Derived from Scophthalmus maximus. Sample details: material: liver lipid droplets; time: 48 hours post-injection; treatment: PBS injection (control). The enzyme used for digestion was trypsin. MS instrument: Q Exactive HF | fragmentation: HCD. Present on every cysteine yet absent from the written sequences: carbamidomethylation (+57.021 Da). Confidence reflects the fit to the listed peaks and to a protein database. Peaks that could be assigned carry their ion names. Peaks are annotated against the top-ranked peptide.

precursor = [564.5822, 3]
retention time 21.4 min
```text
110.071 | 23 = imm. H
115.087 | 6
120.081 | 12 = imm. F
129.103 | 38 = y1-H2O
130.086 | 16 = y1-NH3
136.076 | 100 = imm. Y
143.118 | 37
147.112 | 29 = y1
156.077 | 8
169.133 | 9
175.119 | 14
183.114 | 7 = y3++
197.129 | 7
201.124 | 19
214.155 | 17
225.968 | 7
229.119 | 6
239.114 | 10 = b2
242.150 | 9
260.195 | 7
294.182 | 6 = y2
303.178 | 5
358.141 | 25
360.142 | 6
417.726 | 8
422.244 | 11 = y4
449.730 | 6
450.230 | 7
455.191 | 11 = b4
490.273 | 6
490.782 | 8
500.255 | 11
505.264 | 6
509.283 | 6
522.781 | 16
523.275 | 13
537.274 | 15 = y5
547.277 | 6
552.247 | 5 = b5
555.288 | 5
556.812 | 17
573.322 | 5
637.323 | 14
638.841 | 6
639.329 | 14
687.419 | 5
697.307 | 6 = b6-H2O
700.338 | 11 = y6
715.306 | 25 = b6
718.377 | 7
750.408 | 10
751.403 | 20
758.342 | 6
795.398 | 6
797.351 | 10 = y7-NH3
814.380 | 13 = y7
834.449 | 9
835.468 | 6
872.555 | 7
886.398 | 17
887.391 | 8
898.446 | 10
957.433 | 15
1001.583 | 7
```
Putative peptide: THSEPYYNYDGAFK
Reliability: 99%
Next best: none close
PTMs: none
Monoisotopic mass: 1690.7264 Da
Error: -0.9 ppm
Share of listed intensity explained: 43%
Bonds covered: 11 of 13